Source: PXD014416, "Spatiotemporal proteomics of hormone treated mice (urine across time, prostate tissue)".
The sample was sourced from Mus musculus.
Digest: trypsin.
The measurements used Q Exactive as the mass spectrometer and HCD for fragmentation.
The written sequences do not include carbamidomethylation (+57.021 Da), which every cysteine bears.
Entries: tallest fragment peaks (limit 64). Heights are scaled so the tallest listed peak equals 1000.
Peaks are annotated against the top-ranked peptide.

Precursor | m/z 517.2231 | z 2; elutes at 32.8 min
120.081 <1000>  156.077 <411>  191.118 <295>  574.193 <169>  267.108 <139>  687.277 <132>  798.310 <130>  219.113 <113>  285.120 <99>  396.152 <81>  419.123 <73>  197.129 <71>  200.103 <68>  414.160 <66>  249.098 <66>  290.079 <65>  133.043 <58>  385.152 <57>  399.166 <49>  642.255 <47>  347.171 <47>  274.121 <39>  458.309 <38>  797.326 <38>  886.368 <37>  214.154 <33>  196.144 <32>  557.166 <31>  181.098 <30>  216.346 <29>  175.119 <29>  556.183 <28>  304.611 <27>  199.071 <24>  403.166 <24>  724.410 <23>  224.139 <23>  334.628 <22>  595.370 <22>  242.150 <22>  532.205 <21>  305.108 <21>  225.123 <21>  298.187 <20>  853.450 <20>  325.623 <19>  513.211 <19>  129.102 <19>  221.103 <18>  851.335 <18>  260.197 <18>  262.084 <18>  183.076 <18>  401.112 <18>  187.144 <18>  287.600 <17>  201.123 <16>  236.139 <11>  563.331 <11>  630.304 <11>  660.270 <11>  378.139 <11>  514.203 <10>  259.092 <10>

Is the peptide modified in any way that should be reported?
The answer is no.

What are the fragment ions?
156.077: y1 +H
285.120: y2 +E
414.160: y3 +E
574.193: y4 +C
287.600: y4++
687.277: y5 +L
886.368: y7 +AQ
219.113: b2 +FA
347.171: b3 +Q
267.108: y2-H2O
396.152: y3-H2O
556.183: y4-H2O
797.326: y6-H2O
798.310: y6-NH3
399.166: y6-H2O++
191.118: a2
200.103: int. AQ
214.154: int. QL-CO
242.150: int. QL
259.092: int. EE
262.084: int. CE-CO
274.121: int. LC
290.079: int. CE
385.152: int. LCE-H2O
401.112: int. CEE-H2O
403.166: int. LCE
419.123: int. CEE
532.205: int. LCEE
120.081: Imm-F
133.043: Imm-C(cam)

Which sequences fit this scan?
FAQLCEEH (high)

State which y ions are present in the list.
y1, y2, y3, y4, y5 and y7.

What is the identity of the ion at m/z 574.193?
The ion at m/z 574.193 is y4, corresponding to the last 4 residues (CEEH), charge 1+.